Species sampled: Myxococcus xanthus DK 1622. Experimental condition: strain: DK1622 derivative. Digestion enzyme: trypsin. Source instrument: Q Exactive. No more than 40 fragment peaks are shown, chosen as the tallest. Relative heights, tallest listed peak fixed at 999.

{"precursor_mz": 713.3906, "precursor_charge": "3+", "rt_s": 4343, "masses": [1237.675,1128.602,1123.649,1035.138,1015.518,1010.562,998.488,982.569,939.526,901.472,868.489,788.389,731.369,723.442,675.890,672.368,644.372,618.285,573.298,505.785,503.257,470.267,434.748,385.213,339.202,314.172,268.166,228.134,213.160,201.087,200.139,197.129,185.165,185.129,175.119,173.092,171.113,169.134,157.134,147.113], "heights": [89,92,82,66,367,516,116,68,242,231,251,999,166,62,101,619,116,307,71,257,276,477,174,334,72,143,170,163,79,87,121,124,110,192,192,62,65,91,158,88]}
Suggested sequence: RLESSVPVAALNLGIDAQER (secure, 99%)
Mods: none
Formula: C91H156N28O31
Mass error: +0.4 ppm
Intensity explained: 90%
Cleavages seen: 13 of 19
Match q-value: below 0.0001
Precursor neutral mass: 2137.150 Da
Residues the ladder does not order: R1-S5, A17-E19
Assignments: int AL-CO = 157.134, int VP-CO = 169.134, int VA = 171.113, y1 = 175.119, int AL = 185.129, int VP = 197.129, int LN-CO = 200.139, int LN = 228.134, int PVA = 268.166, int PVAA = 339.202, b7²⁺ = 385.213, b8²⁺ = 434.748, b9²⁺ = 470.267, y4 = 503.257, b10²⁺ = 505.785, b5 = 573.298, y5 = 618.285, a6 = 644.372, b6 = 672.368, b13²⁺ = 675.890, y6 = 731.369, y7 = 788.389, b8 = 868.489, y8 = 901.472, b9 = 939.526, a10 = 982.569, y9-NH3 = 998.488, b10 = 1010.562, y9 = 1015.518, b11 = 1123.649, y10 = 1128.602